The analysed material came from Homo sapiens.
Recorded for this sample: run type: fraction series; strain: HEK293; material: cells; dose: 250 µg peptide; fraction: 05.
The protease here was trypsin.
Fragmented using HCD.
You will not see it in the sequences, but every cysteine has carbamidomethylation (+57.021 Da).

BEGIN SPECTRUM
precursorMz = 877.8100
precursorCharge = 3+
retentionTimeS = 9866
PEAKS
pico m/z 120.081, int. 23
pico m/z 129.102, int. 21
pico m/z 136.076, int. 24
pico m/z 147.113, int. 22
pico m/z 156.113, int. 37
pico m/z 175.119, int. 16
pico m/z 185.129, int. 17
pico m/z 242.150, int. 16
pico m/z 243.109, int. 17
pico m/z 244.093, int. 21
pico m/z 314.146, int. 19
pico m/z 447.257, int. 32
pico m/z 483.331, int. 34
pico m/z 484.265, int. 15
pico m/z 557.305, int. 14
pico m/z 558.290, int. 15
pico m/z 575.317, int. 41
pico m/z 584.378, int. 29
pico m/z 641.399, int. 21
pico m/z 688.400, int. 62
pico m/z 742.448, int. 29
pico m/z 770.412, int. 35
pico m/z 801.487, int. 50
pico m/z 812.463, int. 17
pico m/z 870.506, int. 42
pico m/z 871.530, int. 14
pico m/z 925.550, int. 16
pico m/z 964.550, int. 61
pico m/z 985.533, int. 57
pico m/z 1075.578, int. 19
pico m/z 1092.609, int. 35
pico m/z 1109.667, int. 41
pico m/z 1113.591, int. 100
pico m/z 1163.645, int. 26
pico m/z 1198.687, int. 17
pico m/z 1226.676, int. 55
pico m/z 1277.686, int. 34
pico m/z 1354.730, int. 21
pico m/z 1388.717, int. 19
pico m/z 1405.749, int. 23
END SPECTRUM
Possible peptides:
1) (+42.01)-IITITGTQDQIQNAQYLLQNSVK: 0.90
Precursor mass error: +6.3 ppm
Cleavages seen: 15 of 22
Protein match: Heterogeneous nuclear ribonucleoprotein K (HNRNPK, P61978)
Location: 434-456
Species: Homo sapiens
Measured neutral mass: 2630.408 Da
Stretches of unproven order: I1-G6, N20-V22
Explained peaks: y1-H2O = 129.102, Imm-Y = 136.076, y1 = 147.113, internal QI = 242.150, internal QN = 243.109, internal QD = 244.093, internal QNA = 314.146, y4 = 447.257, y5-H2O = 557.305, y5-NH3 = 558.290, y5 = 575.317, b6 = 641.399, y6 = 688.400, b7 = 742.448, y7 = 801.487, b8 = 870.506, y8 = 964.550, b9 = 985.533, y9-NH3 = 1075.578, y9 = 1092.609, b10 = 1113.591, y10 = 1163.645, b11 = 1226.676, y11 = 1277.686, b12 = 1354.730, y12-NH3 = 1388.717, y12 = 1405.749